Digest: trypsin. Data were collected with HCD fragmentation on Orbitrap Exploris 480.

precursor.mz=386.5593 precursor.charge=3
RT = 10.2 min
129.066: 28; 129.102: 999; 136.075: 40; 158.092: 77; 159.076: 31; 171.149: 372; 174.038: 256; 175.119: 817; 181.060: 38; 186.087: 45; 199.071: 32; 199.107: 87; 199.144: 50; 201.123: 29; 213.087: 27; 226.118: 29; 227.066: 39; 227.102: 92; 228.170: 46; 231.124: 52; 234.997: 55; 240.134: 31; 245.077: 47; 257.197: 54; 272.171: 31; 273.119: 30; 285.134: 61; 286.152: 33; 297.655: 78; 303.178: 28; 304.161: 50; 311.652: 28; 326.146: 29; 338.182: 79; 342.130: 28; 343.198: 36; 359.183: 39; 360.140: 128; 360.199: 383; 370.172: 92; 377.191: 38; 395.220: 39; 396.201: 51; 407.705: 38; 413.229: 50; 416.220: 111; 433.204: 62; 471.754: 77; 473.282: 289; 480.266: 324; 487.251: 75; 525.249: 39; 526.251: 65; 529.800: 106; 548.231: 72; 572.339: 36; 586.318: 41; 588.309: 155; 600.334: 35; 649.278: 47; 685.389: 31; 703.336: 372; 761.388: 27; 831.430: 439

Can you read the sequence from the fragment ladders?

The precursor is at m/z 386.5593, its charge is 3+, and its neutral mass is 1156.656 Da.

y ions, from the C-terminus, starting at water plus a proton (19.018):
y1 175.119: +156.101 = R
y2 303.178: +128.059 = Q
y3 360.199: +57.021 = G
y4 473.282: +113.083 = L/I
y5 588.309: +115.027 = D
y6 703.336: +115.027 = D
y7 831.430: +128.094 = K
Delta (MH+ - last y): 326.23 = an unread stretch

Reading from the N-terminal end, the b series starts at a proton (1.007):
b2 199.144: +198.137 = a mass that would fit V + V
b? 685.389: +486.245 = an unread stretch

Across the two ladders, b 199.144 to the complement of y 831.430: 128.10 = K

Reading, N- to C-terminus: <198.137>KKDDLGQR (unresolved stretches are given as masses). Mass does not tell L from I, so L stands for either.

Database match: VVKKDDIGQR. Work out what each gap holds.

VV weighs 198.137, for the gap of 198.137.
Its calculated mass is 1156.656 Da, and the precursor gives 1156.656.

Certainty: secure, 99%
Ion assignments:
  175.119 y1
  303.178 y2
  360.199 y3
  473.282 y4
  588.309 y5
  703.336 y6
  831.430 y7
  416.220 y7^2
  480.266 y8^2
  529.800 y9^2
  199.144 b2
  228.170 b4^2
  685.389 b6
  343.198 b6^2
  158.092 y1-17
  286.152 y2-17
  407.705 y7-17^2
  471.754 y8-17^2
  171.149 a2
  186.087 int(GQ)
  257.197 int(KK)
  487.251 int(KKDD)